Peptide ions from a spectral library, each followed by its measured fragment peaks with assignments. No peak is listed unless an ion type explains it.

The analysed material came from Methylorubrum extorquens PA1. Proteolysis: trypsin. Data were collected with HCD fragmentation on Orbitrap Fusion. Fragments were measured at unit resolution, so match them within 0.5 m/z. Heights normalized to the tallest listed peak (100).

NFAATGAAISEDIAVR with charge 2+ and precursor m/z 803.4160
175.10 24 y1+
234.08 30 a2+
245.11 12 b2-NH3+
262.04 48 b2+
274.11 17 y2+
333.20 100 b3+
387.22 19 b4-NH3+
458.22 26 y4+
505.45 18 b5+
615.23 19 b7-H2O+
789.67 24 y7+
790.49 12 y7+ iso1
973.60 12 y9+
1027.49 14 y10-NH3+
1044.49 13 y10+
1101.74 34 y11+
1202.66 41 y12+
1273.87 12 y13+
Conf.: 99%

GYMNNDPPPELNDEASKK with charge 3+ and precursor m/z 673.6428
129.16 4 y1-H2O+
136.13 7 Y immonium
193.09 15 a2+
221.08 6 b2+
396.24 2 y7++
566.12 7 y10++
614.54 29 y11++
663.07 100 y12++
677.45 5 y6+
791.56 4 y7+
904.51 3 y8+
1130.68 8 y10+
1131.55 3 y10+ iso1
1227.68 2 y11+
1228.62 5 b11+
Conf.: 99%

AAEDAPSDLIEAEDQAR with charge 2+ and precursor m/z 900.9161
272.08 71 b3+
369.17 59 b4-H2O+
374.31 41 y3+
387.12 63 b4+
689.34 64 y6+
707.86 52 y13++
818.50 59 y7+
931.44 100 y8+
1159.70 41 y10+
1343.68 91 y12+
Conf.: 99%